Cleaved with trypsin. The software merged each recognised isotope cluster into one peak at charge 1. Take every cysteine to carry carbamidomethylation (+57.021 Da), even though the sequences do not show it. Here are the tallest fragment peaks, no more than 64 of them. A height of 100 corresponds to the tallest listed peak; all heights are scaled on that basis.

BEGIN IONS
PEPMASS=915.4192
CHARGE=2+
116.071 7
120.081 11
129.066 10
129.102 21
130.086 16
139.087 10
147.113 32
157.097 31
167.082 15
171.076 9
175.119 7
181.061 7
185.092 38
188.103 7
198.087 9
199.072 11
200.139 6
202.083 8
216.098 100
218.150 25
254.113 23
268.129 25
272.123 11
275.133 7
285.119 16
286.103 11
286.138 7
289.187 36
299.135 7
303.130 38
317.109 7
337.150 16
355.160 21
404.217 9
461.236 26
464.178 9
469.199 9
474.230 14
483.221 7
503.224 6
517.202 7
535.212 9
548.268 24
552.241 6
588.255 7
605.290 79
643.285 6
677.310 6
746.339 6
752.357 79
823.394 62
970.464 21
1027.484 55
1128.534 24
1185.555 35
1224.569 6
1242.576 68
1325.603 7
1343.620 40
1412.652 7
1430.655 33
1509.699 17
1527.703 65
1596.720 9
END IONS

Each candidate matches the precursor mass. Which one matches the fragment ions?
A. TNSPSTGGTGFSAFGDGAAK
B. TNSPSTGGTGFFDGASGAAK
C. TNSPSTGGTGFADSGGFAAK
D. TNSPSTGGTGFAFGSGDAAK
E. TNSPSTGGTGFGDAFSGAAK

Choice D, TNSPSTGGTGFAFGSGDAAK.

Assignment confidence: confident, 99%
Fragment ions:
* 120.081 = imm. F
* 129.102 = y1-H2O
* 130.086 = y1-NH3
* 147.113 = y1
* 157.097 = internal-SP-CO
* 167.082 = internal-SP-H2O
* 185.092 = internal-SP
* 188.103 = a2
* 198.087 = b2-H2O
* 199.072 = b2-NH3
* 200.139 = y2-H2O
* 202.083 = internal-NS
* 216.098 = b2
* 218.150 = y2
* 254.113 = internal-SPS-H2O
* 268.129 = internal-PST-H2O
* 272.123 = internal-SPS
* 275.133 = a3
* 285.119 = b3-H2O
* 286.103 = b3-NH3
* 286.138 = internal-PST
* 289.187 = y3
* 299.135 = internal-NSP
* 303.130 = b3
* 317.109 = internal-GSGD
* 404.217 = y4
* 461.236 = y5
* 469.199 = b5-H2O
* 548.268 = y6
* 605.290 = y7
* 752.357 = y8
* 823.394 = y9
* 970.464 = y10
* 1027.484 = y11
* 1128.534 = y12
* 1185.555 = y13
* 1224.569 = y14-H2O
* 1242.576 = y14
* 1325.603 = y15-H2O
* 1343.620 = y15
* 1412.652 = y16-H2O
* 1430.655 = y16
* 1509.699 = y17-H2O
* 1527.703 = y17
* 1596.720 = y18-H2O